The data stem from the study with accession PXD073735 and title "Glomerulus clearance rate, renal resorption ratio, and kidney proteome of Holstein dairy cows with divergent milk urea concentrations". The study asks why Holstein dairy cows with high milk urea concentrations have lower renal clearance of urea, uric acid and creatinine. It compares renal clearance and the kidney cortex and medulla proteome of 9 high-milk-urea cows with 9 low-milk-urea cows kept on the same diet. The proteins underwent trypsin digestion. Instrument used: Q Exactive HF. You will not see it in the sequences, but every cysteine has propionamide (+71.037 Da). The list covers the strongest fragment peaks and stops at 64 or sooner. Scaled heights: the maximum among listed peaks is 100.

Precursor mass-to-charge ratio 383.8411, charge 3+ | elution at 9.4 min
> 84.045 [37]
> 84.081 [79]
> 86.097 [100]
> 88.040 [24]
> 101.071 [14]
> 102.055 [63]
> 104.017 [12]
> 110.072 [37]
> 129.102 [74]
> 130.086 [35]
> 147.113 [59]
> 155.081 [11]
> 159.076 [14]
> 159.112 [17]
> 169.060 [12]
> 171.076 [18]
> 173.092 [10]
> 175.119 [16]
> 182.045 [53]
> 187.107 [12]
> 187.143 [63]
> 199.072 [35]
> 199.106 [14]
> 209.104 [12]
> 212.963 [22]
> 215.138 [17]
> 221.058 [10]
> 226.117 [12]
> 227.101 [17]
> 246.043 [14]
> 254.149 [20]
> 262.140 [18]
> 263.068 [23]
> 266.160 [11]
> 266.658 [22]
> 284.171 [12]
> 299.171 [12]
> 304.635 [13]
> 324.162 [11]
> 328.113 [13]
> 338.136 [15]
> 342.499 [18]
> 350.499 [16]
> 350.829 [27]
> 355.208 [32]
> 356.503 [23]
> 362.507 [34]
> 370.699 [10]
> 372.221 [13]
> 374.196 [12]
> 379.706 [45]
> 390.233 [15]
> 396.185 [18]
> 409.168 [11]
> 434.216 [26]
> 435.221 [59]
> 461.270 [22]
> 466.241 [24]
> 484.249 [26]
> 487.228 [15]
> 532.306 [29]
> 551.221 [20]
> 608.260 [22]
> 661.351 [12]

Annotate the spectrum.
84.045: immonium E-H2O, 84.081: immonium K-NH3, 88.040: a1, 102.055: immonium E, 129.102: y1-H2O, 130.086: y1-NH3, 147.113: y1, 187.107: y3-NH3^2, 199.072: b2-CH4SO, 262.140: y2, 263.068: b2, 266.658: y5^2, 328.113: b3-CH4SO, 362.507: prec-CH4SO^3, 370.699: y7-H2O^2, 372.221: y3-H2O, 379.706: y7^2, 390.233: y3, 435.221: y8-H2O^2, 461.270: y4, 532.306: y5, 661.351: y6

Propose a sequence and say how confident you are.
DM[+15.9949]EPEAAKDK
Reliability: 99%
Other possibilities: n/a